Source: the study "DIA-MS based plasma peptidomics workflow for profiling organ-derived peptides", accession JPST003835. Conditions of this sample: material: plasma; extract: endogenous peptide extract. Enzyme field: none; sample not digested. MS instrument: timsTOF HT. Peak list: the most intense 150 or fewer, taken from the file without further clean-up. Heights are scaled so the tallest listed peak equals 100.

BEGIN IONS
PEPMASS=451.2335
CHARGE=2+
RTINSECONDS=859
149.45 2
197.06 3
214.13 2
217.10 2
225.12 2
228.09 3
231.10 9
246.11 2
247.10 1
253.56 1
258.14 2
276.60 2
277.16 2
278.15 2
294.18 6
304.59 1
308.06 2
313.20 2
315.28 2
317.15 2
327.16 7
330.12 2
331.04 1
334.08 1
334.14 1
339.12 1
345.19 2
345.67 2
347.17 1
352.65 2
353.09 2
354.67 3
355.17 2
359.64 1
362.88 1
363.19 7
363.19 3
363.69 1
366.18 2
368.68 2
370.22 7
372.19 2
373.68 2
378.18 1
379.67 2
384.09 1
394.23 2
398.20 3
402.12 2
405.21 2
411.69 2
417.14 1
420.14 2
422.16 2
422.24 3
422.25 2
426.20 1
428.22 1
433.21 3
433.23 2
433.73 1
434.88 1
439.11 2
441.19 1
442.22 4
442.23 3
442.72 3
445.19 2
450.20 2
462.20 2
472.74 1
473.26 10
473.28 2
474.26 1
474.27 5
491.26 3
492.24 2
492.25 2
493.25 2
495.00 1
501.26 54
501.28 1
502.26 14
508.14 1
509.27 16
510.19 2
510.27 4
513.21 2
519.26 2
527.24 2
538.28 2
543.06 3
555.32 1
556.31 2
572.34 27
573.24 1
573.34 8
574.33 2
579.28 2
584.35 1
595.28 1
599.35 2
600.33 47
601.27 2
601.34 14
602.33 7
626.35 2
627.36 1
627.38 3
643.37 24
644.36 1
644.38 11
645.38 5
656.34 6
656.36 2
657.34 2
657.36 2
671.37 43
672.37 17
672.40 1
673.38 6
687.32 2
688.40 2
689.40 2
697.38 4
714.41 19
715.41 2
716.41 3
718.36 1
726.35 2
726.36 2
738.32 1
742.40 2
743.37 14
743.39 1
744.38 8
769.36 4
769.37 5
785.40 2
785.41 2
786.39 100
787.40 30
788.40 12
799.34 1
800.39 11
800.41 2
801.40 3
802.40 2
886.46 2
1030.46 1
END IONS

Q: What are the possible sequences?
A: RGVGMVADP
Reliability: 99%

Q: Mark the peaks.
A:
231.10 → y2
214.13 → b2
313.20 → b3
370.22 → b4
501.26 → b5
600.33 → b6
671.37 → b7
786.39 → b8
769.36 → b8-NH3
473.26 → a5
572.34 → a6
643.37 → a7
442.23 → prec-H2O 2+
474.27 → a5 isotope
502.26 → b5 isotope
573.34 → a6 isotope
601.34 → b6 isotope
644.38 → a7 isotope
645.38 → a7 2nd isotope
672.37 → b7 isotope
673.38 → b7 2nd isotope
787.40 → b8 isotope
788.40 → b8 2nd isotope
Likely co-fragmented peptide: TGSFSQKF (2+), giving y2 294.18, y3 422.24, y4 509.27, y5 656.34, y6 743.37, y7 800.39